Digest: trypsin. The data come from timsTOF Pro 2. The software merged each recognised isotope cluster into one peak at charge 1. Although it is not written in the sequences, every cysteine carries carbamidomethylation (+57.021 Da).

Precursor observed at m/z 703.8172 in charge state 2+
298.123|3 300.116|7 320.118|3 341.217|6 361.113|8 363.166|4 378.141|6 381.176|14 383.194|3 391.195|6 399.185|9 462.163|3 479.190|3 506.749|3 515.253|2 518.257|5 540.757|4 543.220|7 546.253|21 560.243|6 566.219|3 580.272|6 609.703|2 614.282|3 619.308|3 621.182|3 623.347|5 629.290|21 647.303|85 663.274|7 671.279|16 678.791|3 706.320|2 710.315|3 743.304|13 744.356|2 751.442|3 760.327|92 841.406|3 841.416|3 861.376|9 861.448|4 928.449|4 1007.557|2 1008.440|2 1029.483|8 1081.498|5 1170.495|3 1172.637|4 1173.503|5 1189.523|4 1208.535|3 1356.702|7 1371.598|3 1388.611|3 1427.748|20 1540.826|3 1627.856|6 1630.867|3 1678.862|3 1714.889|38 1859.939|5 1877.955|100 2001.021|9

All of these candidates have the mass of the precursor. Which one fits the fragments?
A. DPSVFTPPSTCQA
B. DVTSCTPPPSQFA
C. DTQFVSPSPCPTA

Option A, DPSVFTPPSTCQA. Match counts for b and y ions: 16 for A, 1 for B and 0 for C.

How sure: firm, 99%
Peak labels: b(3) (300.12), y(3)-NH3 (361.11), y(3) (378.14), b(4)-H2O (381.18), int. TPPS (383.19), b(4) (399.19), y(4)-NH3 (462.16), y(4) (479.19), a(5) (518.26), int. PPSTC (543.22), b(5) (546.25), y(5) (566.22), a(6) (619.31), b(6)-H2O (629.29), b(6) (647.30), y(6) (663.27), int. PPSTCQ (671.28), y(7)-NH3 (743.30), b(7) (744.36), y(7) (760.33), b(8) (841.41), y(8) (861.38), b(9) (928.45), y(9) (1008.44), b(10) (1029.48), b(11) (1189.52)